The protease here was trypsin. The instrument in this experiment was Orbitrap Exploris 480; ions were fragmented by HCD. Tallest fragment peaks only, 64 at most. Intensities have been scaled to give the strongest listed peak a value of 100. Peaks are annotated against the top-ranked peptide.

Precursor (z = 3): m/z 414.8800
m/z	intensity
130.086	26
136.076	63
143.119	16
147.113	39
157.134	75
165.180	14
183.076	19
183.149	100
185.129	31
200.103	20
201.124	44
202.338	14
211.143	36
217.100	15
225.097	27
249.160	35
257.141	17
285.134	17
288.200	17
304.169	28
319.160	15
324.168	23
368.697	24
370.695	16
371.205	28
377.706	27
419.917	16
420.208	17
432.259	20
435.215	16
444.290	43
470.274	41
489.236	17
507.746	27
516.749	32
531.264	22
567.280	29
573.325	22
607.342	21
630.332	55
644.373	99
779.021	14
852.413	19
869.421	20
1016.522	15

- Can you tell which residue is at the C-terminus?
  Lysine, symbol K.

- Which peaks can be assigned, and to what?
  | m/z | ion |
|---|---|
| 130.086 | y1-NH3 |
| 136.076 | immonium Y |
| 147.113 | y1 |
| 183.149 | a2 |
| 211.143 | b2 |
| 225.097 | internal SH |
| 257.141 | internal FH-CO |
| 285.134 | internal FH |
| 304.169 | y5^2+ |
| 324.168 | internal HVS |
| 368.697 | y6-H2O^2+ |
| 371.205 | y3 |
| 377.706 | y6^2+ |
| 435.215 | y7^2+ |
| 470.274 | y4 |
| 489.236 | b4 |
| 507.746 | y8-H2O^2+ |
| 516.749 | y8^2+ |
| 607.342 | y5 |
| 852.413 | y7-NH3 |
| 869.421 | y7 |

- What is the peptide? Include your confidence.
  PLYDFHVSHK
ID confidence: 99%
Alternative assignments: n/a

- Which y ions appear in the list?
  y1, y3, y4, y5, y6, y7 and y8.

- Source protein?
  Aminomethyltransferase (RvY_09463-1, A0A1D1V9E5, Ramazzottius varieornatus), residues 55 to 64.